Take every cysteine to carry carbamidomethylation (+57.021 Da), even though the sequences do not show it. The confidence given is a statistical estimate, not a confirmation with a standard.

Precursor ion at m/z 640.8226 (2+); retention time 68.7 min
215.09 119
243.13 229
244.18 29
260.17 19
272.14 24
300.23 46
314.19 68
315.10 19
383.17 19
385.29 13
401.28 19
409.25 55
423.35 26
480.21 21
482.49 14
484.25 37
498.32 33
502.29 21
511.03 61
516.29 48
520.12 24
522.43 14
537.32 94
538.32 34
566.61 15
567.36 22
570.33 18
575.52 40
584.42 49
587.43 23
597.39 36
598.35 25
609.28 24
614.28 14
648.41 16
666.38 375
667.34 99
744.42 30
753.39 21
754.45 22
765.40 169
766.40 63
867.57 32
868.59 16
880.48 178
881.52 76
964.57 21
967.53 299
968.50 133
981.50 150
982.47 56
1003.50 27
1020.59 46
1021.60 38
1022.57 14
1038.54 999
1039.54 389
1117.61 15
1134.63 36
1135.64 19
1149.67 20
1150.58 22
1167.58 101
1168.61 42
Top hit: IEASDVENYIK
Est. probability: 0.99
Molecular formula: C56H89N13O21
Precursor error: +0.8 ppm
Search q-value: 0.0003
Protein: Dihydrolipoamide acetyltransferase (aceF, Q600F2)
Position in protein: 31-41
Neutral mass: 1279.631 Da
Stretches of unproven order: Y9-I10
Peak annotations:
1038.54,y9
1039.54,y9 M+1
666.38,y5
967.53,y8
243.13,b2
880.48,y7
765.40,y6
968.50,y8 M+1
215.09,a2
1167.58,y10
667.34,y5 M+1
537.32,y4
881.52,y7 M+1
314.19,b3
766.40,y6 M+1
584.42,y10++
516.29,b5
1020.59,y9-H2O
1168.61,y10 M+1
484.25,y8++
1134.63,b10
597.39,b6-H2O
538.32,y4 M+1
498.32,b5-H2O
744.42,b7
1003.50,b9-H2O
423.35,y3
587.43,a6
1150.58,y10-NH3
1135.64,b10 M+1
383.17,b4-H2O

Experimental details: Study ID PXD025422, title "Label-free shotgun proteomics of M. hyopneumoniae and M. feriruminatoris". Species in the dataset: Mesomycoplasma hyopneumoniae 232 and Mycoplasma feriruminatoris. Sample conditions: strain: 232; material: cells; medium: Hayflick medium without glucose with 0.5% sodium pyruvate; time: 48 h growth. enzyme=trypsin. Note that the data were acquired on LTQ Orbitrap Velos with CID fragmentation. Fragments were measured at unit resolution, so match them within 0.5 m/z.